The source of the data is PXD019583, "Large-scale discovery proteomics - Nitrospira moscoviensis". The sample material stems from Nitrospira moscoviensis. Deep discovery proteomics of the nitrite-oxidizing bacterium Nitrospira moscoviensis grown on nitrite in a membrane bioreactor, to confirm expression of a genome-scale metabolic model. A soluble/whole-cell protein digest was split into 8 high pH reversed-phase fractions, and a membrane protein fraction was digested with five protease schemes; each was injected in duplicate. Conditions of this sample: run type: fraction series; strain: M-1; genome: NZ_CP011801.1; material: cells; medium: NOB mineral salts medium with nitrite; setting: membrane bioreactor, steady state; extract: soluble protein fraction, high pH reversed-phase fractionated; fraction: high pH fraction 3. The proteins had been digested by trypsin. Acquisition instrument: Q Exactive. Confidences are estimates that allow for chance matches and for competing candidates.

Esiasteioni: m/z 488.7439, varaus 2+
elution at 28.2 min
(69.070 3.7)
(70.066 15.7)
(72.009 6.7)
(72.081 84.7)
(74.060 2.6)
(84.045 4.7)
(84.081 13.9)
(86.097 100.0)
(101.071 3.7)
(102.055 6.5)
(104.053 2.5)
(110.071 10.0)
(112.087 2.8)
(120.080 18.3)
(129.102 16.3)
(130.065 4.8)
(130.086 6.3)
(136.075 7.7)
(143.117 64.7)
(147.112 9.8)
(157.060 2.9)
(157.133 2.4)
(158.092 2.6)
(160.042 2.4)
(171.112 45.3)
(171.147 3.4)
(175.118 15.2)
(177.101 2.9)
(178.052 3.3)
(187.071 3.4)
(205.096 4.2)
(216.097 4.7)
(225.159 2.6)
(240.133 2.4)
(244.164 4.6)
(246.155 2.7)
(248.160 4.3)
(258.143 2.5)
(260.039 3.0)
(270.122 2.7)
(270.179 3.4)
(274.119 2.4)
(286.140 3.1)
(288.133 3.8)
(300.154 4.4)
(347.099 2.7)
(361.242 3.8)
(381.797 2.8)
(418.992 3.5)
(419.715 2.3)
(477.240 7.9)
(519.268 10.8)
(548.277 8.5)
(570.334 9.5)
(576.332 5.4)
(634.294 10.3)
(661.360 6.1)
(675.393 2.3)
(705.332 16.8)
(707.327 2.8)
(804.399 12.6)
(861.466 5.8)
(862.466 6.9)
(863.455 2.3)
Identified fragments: [(175.12, "y1 +R"), (246.16, "y2 +A"), (477.24, "y5 +SSG"), (548.28, "y6 +A"), (661.36, "y7 +L"), (158.09, "y1-NH3"), (102.06, "a1"), (288.13, "a2"), (216.10, "SGA internal"), (84.05, "Imm-E-H2O"), (86.10, "Imm-L/I"), (112.09, "Imm-R-NH3")]
ID: EWLASSGAR [0.98]
PTMs: none; Monoisotopic mass: 975.4774 Da; Mass error: -4.2 ppm; Explained intensity: 26%; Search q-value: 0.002; Neutral mass: 975.473 Da
Apparently also in the isolation window: IGEVSQLTK (2+), giving y1 147.11, b2 171.11, y2 248.16, b3 300.15, y3 361.24, y5 576.33, y8 861.47